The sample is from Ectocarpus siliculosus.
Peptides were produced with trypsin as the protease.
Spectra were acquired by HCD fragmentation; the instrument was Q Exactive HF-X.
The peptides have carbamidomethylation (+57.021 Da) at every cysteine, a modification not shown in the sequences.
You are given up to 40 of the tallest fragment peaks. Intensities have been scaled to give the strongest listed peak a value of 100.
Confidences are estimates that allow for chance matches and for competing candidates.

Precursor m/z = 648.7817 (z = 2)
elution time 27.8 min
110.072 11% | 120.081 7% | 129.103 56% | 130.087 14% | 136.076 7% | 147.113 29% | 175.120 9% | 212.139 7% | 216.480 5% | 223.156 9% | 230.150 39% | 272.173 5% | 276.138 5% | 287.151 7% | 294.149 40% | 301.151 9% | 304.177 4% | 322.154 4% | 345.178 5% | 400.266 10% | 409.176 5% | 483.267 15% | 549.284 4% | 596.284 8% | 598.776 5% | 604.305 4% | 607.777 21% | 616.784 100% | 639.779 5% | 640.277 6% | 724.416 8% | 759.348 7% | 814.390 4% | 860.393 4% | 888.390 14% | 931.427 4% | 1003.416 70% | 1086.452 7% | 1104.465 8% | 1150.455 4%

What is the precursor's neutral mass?
The calculation (m/z − 1.00728) × 2 returns 1295.549 Da.

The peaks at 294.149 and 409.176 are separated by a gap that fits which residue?
Observed 115.027, residue mass 115.027, matched to aspartate (D).

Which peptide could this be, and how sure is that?
FREYYEDM[+15.9949]K (confidence 0.99)

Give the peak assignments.
F immonium 120.08, y1-H2O 129.10, y1-NH3 130.09, Y immonium 136.08, y1 147.11, y2-CH4SO 230.15, y2-H2O 276.14, b2-NH3 287.15, y2 294.15, b2 304.18, y3-CH4SO 345.18, y3 409.18, b4 596.28, parent-CH4SO++ 616.78, parent-H2O++ 639.78, parent-H2O++ isotope 640.28, b5 759.35, a6 860.39, b6 888.39, b7 1003.42, b8-CH4SO 1086.45, b8 1150.46

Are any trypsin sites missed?
1 missed: after R2.

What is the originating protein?
Ribosomal protein L35, isoform CRA_b (Esi_0026_0025, D8LJI2), residues 69 to 77.

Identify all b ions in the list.
b2, b4, b5, b6, b7 and b8.